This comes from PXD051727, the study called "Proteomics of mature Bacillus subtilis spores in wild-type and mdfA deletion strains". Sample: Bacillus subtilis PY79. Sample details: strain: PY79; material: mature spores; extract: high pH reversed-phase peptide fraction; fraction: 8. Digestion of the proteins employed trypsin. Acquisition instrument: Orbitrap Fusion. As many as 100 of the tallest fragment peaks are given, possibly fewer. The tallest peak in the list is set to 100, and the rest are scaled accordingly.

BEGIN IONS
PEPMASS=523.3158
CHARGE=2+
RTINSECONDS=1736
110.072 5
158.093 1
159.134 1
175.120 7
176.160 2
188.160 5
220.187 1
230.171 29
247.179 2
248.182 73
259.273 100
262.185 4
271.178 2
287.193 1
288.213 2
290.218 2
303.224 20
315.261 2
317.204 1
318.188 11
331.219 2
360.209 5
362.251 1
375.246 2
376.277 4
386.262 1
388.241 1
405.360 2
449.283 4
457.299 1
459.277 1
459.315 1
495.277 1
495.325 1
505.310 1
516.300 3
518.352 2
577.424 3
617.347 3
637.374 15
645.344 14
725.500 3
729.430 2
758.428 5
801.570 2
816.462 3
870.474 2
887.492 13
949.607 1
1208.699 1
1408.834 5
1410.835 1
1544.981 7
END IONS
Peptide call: [+229.1629]-SAAGEIIR [90%]
Modifications: a TMT 6/10/11-plex tag on the N-terminus
Mass error: +3.8 ppm
Intensity explained: 18%
Cleavages seen: 7 of 7
Protein match: PTS system glucose-specific EIICBA component (ptsG, P20166)
Position in protein: 255-262
Organism: Bacillus subtilis
Order taken from the database: none
Fragment matches: y1-NH3 (158.093), y1 (175.120), tag ion (230.171), y2-NH3 (271.178), b1 (317.204), b2 (388.241), b3 (459.277), b4 (516.300), a5 (617.347), b5 (645.344), y7 (729.430), b6 (758.428)